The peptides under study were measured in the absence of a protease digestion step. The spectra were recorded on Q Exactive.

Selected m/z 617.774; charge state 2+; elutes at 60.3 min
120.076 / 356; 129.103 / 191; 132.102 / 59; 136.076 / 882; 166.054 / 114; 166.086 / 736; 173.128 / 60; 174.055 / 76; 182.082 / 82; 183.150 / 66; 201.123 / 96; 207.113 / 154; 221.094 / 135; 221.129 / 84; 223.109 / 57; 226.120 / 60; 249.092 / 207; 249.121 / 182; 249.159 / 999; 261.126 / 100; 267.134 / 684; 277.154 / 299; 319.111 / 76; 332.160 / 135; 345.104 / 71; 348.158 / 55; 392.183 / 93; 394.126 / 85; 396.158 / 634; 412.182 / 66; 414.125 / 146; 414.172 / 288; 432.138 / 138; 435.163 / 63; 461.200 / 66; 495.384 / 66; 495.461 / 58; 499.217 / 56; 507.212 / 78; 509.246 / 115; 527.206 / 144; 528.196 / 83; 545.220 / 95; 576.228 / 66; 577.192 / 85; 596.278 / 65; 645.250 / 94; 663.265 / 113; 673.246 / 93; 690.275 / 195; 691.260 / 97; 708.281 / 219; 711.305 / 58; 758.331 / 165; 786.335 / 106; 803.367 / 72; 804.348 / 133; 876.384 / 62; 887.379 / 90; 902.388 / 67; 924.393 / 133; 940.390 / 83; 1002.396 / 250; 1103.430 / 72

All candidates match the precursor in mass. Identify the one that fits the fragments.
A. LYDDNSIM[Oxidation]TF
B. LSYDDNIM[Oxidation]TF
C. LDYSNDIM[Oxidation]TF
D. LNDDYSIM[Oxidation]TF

Answer: A, LYDDNSIM[Oxidation]TF. How many b and y ions match? 7 for A, 5 for B, 5 for C and 4 for D.

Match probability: 99%
Annotation: 136.076 imm Y, 166.086 y1, 173.128 int(SI-CO), 201.123 int(SI), 221.094 int(M[Oxidation]T-CO), 249.092 int(M[Oxidation]T), 249.121 y2-H2O, 249.159 a2, 261.126 int(IM[Oxidation]), 267.134 y2, 277.154 b2, 345.104 int(DDN), 348.158 int(SIM[Oxidation]), 392.183 b3, 394.126 int(YDD), 396.158 y3-H2O, 414.172 y3, 432.138 int(DDNS), 507.212 b4, 509.246 y4-H2O, 596.278 y5-H2O, 690.275 b6-H2O, 691.260 b6-NH3, 708.281 b6, 711.305 y6-NH3, 803.367 b7-H2O, 804.348 b7-NH3, 1103.430 y9-H2O